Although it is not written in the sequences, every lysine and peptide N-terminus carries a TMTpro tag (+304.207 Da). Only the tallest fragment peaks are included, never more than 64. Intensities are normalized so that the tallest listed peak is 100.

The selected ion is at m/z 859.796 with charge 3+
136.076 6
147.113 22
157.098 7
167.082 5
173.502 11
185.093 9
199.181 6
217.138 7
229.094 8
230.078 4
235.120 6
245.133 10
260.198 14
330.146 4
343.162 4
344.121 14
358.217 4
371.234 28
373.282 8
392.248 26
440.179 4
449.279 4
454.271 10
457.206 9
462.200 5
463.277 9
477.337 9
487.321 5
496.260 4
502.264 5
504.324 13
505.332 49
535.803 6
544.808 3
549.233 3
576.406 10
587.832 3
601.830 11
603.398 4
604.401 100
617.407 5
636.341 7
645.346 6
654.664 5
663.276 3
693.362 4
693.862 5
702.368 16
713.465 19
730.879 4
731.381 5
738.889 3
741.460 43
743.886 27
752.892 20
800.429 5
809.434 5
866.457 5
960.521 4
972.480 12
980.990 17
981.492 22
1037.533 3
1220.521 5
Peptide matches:
1. EQIAEEIGNMWRTTYK (prob. 0.40)
Precursor neutral mass: 2576.366 Da
Fragment matches: 358.217 -> y3^2, 645.346 -> y7^2, 702.368 -> y8^2, 730.879 -> y9^2, 636.341 -> y7-H2O^2, 693.362 -> y8-H2O^2, 693.862 -> y8-NH3^2, 136.076 -> Y immonium, 731.381 -> y9^2+i

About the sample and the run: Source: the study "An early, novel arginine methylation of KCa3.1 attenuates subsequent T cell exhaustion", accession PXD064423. Species sampled: Mus musculus. The proteins had been digested by trypsin. Note that the data were acquired on Orbitrap Fusion with HCD fragmentation.